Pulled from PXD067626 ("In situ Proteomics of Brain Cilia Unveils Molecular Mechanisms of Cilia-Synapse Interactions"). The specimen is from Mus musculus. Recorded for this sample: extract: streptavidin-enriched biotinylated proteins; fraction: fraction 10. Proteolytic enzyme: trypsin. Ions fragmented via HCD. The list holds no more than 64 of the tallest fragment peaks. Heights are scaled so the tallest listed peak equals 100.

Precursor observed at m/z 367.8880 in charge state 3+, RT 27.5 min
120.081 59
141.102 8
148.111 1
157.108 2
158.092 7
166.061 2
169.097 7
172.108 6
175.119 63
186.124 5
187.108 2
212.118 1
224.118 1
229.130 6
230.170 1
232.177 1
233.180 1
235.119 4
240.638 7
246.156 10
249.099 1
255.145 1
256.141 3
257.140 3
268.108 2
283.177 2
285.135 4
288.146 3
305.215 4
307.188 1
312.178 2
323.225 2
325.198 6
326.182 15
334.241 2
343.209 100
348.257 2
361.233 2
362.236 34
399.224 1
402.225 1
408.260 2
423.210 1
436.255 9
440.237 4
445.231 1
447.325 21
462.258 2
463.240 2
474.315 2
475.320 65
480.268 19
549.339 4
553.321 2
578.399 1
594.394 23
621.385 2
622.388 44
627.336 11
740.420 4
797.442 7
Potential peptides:
- [+304.2071]-GLFHPAR 0.99
Modified residues: a TMTpro tag on the N-terminus; Calculated mass: 1100.6416 Da; Share of listed intensity explained: 88%; Bond coverage: 6 of 6; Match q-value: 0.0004; Source protein: Splicing factor 3B subunit 1 (Sf3b1, Q99NB9); Position in protein: 1253-1259; Taxon: Mus musculus; Neutral mass: 1100.642 Da; Specificity: one end was not made by the enzyme; Order taken from the database: none
Fragment annotation: imm(F) = 120.081 | internal PA-CO = 141.102 | y(1)-H2O = 157.108 | y(1)-NH3 = 158.092 | internal PA = 169.097 | y(3)²⁺ = 172.108 | y(1) = 175.119 | y(2)-NH3 = 229.130 | internal HP = 235.119 | y(4)²⁺ = 240.638 | y(2) = 246.156 | internal FH-CO = 257.140 | internal FH = 285.135 | whole tag = 305.215 | y(3)-H2O = 325.198 | y(3)-NH3 = 326.182 | a(1) = 334.241 | y(3) = 343.209 | b(1) = 362.236 | a(2) = 447.325 | y(4)-H2O = 462.258 | y(4)-NH3 = 463.240 | b(2) = 475.320 | y(4) = 480.268 | a(3) = 594.394 | b(3) = 622.388 | y(5) = 627.336 | y(6) = 740.420